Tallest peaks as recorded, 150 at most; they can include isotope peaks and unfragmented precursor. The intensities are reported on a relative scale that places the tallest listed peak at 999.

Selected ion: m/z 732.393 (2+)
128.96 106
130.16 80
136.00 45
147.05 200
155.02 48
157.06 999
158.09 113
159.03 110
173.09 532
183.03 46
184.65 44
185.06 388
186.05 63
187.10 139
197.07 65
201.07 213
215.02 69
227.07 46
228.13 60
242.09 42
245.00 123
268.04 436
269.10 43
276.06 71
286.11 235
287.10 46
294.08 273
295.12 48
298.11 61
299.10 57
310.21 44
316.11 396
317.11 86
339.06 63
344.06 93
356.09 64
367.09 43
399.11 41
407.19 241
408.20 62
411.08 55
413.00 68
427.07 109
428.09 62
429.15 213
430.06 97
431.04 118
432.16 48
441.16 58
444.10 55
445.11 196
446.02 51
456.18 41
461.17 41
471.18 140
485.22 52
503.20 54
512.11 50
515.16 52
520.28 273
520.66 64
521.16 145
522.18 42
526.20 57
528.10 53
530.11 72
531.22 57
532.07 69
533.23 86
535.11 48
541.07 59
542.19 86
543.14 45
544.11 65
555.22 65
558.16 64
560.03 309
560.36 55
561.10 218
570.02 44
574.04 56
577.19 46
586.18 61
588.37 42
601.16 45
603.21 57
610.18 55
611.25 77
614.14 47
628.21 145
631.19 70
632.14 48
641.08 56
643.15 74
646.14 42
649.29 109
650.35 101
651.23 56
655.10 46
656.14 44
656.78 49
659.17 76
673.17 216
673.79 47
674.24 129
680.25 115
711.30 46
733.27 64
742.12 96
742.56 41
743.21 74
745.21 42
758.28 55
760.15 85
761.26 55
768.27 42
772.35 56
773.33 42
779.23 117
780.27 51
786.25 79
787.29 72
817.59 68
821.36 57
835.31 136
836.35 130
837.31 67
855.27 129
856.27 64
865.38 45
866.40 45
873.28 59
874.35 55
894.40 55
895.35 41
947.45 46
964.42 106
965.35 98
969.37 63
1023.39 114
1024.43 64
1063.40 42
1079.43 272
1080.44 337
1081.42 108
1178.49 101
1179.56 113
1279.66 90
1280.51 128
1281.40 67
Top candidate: AITVDEWELLFK
Certainty: 99%
Modifications: none; Theoretical neutral mass: 1462.7708 Da; Explained intensity: 29%; Cleavages seen: 10 of 11; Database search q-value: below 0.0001; Protein match: KAP NTPase domain-containing protein (Tery_3770, Q10Y56); Position in protein: 389-400; Species: Trichodesmium erythraeum; Residues whose order the peaks leave open: A1-I2
Ion assignments:
ion	m/z
y1-H2O+	128.96
y1+	147.05
a2+	157.06
Imm-W	159.03
b2+	185.06
b3-H2O+	268.04
y2-H2O+	276.06
b3+	286.11
y2+	294.08
b4-H2O+	367.09
y3+	407.19
y3+ isotope	408.20
y4+	520.28
b6-H2O+	611.25
y5+	649.29
y6+	835.31
y7-NH3+	947.45
y7+	964.42
y8+	1079.43
y9+	1178.49
y10+	1279.66

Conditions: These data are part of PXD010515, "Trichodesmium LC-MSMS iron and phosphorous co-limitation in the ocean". Source species: Trichodesmium erythraeum IMS101. Conditions of this sample: strain: IMS101. Peptides were produced with trypsin as the protease. The mass spectrometer used for acquisition was Orbitrap Fusion. Fragment m/z values are accurate only to about 0.5.